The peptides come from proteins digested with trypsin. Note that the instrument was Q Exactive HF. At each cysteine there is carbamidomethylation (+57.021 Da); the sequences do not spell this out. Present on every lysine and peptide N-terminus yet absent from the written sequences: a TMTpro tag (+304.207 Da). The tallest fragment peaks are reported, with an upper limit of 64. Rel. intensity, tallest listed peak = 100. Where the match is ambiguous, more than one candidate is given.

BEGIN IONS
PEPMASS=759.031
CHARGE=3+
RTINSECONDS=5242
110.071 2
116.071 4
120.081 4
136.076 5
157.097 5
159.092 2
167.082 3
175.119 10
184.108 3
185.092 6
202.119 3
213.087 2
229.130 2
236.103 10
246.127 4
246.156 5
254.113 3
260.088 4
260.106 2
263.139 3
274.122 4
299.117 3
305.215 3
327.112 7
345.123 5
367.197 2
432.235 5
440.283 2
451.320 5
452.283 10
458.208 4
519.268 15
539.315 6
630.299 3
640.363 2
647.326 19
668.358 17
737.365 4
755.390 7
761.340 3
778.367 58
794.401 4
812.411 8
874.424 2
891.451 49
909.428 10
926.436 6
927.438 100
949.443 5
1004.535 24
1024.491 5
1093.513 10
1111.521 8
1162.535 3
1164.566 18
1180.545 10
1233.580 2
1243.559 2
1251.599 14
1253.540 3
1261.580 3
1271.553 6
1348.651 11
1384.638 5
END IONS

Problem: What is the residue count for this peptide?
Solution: It contains 17 residues.

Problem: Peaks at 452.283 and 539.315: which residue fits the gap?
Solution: Between the peaks lies a gap of 87.032, matching serine (S), for which the residue mass is 87.032.

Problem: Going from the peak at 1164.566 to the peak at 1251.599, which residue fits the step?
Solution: The interval measures 87.033 and matches serine (S), residue mass 87.032.

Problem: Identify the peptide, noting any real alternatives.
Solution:
- FSESGDPSCLIMQSWAR (almost certain, 99%)

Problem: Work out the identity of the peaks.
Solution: 120.081 -> Imm-F, 157.097 -> internal PS-CO, 159.092 -> Imm-W, 167.082 -> internal PS-H2O, 175.119 -> y1, 185.092 -> internal PS, 213.087 -> internal DP, 229.130 -> y2-NH3, 246.127 -> internal CL-CO, 246.156 -> y2, 260.088 -> internal SGD, 260.106 -> internal MQ, 274.122 -> internal CL, 305.215 -> whole tag, 327.112 -> internal PSC-H2O, 345.123 -> internal PSC, 432.235 -> y3, 452.283 -> b1, 458.208 -> internal PSCL, 519.268 -> y4, 539.315 -> b2, 630.299 -> y5-NH3, 640.363 -> a3, 647.326 -> y5, 668.358 -> b3, 755.390 -> b4, 761.340 -> y6-NH3, 778.367 -> y6, 794.401 -> b5-H2O, 812.411 -> b5, 874.424 -> y7-NH3, 891.451 -> y7, 909.428 -> b6-H2O, 927.438 -> b6, 1004.535 -> y8, 1024.491 -> b7, 1093.513 -> b8-H2O, 1111.521 -> b8, 1164.566 -> y9, 1233.580 -> y10-H2O, 1243.559 -> a9, 1251.599 -> y10, 1253.540 -> b9-H2O, 1271.553 -> b9, 1348.651 -> y11, 1384.638 -> b10

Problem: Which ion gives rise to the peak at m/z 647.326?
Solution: m/z 647.326 corresponds to y5, i.e. the last 5 residues (QSWAR), charge 1+.

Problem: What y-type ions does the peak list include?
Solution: y1, y2, y3, y4, y5, y6, y7, y8, y9, y10 and y11.

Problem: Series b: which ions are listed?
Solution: b1, b2, b3, b4, b5, b6, b7, b8, b9 and b10.